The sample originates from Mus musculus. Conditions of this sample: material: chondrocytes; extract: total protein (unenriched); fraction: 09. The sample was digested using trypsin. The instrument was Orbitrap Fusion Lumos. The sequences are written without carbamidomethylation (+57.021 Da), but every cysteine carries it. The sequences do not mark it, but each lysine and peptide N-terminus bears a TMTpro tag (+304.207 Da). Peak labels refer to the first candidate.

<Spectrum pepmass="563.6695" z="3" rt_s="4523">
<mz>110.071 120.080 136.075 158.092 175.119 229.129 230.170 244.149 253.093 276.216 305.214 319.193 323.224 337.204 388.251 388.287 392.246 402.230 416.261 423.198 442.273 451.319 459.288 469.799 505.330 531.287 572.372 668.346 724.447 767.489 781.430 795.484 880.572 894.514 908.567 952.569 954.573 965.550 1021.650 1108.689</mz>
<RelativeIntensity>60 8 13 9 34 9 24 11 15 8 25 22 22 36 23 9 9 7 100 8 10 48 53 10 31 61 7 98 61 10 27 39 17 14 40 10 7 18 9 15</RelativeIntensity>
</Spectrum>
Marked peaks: 668.346: b3, 724.447: y3, 451.319: y1, 908.567: y5, 795.484: y4, 781.430: b4, 305.214: whole tag, 965.550: b6, 1108.689: y7, 894.514: b5, 1021.650: y6, 120.080: imm F
Putative peptide: FESLLACLK
Match probability: 85%
Modifications: only the fixed ones
Calculated monoisotopic mass: 1687.9828 Da
Share of listed intensity explained: 39%
Species: Mus musculus
Neutral mass: 1687.987 Da
Cleavage: one end was not made by the enzyme
Order taken from the database: F1-E2, C7-L8